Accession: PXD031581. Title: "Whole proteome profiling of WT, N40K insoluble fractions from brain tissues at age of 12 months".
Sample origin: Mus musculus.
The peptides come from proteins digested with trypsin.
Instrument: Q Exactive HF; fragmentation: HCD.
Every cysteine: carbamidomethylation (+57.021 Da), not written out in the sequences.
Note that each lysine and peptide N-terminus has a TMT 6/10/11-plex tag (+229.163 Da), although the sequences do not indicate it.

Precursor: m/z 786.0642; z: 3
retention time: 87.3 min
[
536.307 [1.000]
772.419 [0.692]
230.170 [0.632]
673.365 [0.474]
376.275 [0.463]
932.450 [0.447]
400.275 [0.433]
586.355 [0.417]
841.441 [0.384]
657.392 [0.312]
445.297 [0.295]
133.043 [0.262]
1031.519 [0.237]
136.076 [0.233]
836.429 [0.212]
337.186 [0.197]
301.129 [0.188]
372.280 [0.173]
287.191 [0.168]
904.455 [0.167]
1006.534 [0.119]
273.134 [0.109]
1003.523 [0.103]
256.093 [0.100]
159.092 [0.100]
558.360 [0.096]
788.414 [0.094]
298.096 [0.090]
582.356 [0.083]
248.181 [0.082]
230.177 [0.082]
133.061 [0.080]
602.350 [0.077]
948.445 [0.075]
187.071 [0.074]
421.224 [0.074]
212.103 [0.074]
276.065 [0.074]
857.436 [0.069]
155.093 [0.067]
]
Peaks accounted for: 133.043 is imm. C(cam), 136.076 is imm. Y, 159.092 is imm. W, 187.071 is AD internal, 230.170 is cleaved tag, 273.134 is YH-CO internal, 276.065 is DC internal, 287.191 is b1, 298.096 is HC internal, 301.129 is YH internal, 337.186 is y3^2, 372.280 is a2, 376.275 is y1, 400.275 is b2, 536.307 is y2, 558.360 is a3, 586.355 is b3, 657.392 is b4, 673.365 is y3, 772.419 is b5, 836.429 is y4, 904.455 is a6, 932.450 is b6, 1003.523 is a7, 1006.534 is y6, 1031.519 is b7
Sequence: GLWADCVM[+15.9949]ATGLYHCK, high
Molecular formula: C98[13C]8H164N24[15N]2O28S3
Calculated mass: 2355.1580 Da
Precursor mass error: +5.4 ppm
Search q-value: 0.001
Protein: Claudin-11 (Cldn11, Q60771)
Protein positions: 51-66
Protein's organism: Mus musculus